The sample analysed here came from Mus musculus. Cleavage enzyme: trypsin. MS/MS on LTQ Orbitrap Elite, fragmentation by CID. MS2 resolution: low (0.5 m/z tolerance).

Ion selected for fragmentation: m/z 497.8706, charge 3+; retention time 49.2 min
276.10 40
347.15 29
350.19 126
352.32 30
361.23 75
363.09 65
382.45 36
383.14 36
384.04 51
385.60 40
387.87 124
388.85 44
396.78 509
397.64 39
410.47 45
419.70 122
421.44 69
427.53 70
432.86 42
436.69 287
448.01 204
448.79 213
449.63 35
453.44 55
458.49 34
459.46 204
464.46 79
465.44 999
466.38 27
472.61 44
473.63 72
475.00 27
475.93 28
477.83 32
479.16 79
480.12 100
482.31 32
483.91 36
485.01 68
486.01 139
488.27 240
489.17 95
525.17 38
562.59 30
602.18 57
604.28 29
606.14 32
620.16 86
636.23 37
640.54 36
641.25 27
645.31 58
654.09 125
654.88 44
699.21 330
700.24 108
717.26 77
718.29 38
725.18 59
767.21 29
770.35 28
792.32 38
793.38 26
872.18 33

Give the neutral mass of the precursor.
1490.590 Da, obtained as 3 × (m/z − 1.00728).

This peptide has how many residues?
It has 15 residues.

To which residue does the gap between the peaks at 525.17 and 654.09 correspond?
That is a gap of 128.92, so it matches glutamate (E) (residue mass 129.04).

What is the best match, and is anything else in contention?
DSGSSSVFAES[Phospho]PGGK
Confidence: 99%
Alternatives: none

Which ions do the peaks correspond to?
347.15 is b4, 387.87 is y8-H3PO4^2, 419.70 is b9^2, 436.69 is y8^2, 465.44 is parent-H3PO4^3, 486.01 is y9^2, 525.17 is y5, 620.16 is b7, 654.09 is y6, 767.21 is b8

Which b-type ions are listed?
b4, b7, b8 and b9.

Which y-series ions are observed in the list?
y5, y6, y8 and y9.

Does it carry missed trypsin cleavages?
There are none.

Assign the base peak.
The ion parent-H3PO4^3 accounts for m/z 465.44: the whole peptide after loss of phosphoric acid.